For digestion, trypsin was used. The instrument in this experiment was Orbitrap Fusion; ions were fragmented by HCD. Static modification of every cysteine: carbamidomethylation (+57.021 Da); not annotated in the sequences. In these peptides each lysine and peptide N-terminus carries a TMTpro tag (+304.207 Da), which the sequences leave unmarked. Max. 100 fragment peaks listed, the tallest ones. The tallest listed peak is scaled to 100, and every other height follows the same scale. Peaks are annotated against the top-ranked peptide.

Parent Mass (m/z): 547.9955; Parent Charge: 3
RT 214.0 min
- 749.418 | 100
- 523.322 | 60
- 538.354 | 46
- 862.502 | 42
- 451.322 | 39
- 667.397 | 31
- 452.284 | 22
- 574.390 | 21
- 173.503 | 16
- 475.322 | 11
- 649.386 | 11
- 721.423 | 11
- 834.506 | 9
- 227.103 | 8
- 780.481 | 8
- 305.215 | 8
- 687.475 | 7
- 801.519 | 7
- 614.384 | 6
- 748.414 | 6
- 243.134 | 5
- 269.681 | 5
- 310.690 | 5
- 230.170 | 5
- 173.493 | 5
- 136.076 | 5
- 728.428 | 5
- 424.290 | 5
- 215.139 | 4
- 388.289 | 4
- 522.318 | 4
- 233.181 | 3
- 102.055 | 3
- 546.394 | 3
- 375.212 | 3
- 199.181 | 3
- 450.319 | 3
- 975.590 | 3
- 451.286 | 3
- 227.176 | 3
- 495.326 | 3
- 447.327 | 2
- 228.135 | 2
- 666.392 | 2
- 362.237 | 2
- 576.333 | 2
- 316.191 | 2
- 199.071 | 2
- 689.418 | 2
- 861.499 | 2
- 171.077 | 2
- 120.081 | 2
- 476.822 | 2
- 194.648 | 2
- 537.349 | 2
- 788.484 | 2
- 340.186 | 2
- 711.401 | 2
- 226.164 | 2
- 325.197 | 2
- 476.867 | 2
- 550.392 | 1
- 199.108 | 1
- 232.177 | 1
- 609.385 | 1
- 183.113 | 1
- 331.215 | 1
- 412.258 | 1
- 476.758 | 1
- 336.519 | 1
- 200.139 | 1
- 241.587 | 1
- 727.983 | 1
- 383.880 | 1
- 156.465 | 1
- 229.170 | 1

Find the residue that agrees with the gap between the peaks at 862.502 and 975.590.
A gap of 113.088 fits leucine or isoleucine (L/I), residue mass 113.084.

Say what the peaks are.
* 451.322 = y1
* 226.164 = y1^2+
* 538.354 = y2
* 269.681 = y2^2+
* 667.397 = y3
* 780.481 = y4
* 452.284 = b1
* 523.322 = b2
* 749.418 = b4
* 862.502 = b5
* 975.590 = b6
* 649.386 = y3-18
* 325.197 = y3-18^2+
* 424.290 = a1
* 495.326 = a2
* 721.423 = a4
* 834.506 = a5
* 199.108 = internal PE-28
* 199.181 = internal LL-28
* 215.139 = internal EL-28
* 227.103 = internal PE
* 227.176 = internal LL
* 243.134 = internal EL
* 340.186 = internal PEL
* 102.055 = Imm-E
* 120.081 = Imm-F
* 305.215 = tag ion

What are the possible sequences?
FAPELLESK
Assignment confidence: 0.99

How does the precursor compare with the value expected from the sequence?
Compared with the calculated m/z (547.9951), the error amounts to +0.7 ppm.

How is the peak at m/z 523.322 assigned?
Identity of m/z 523.322: b2 - the first 2 residues (FA), charge 1+.

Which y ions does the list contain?
y1, y2, y3 and y4.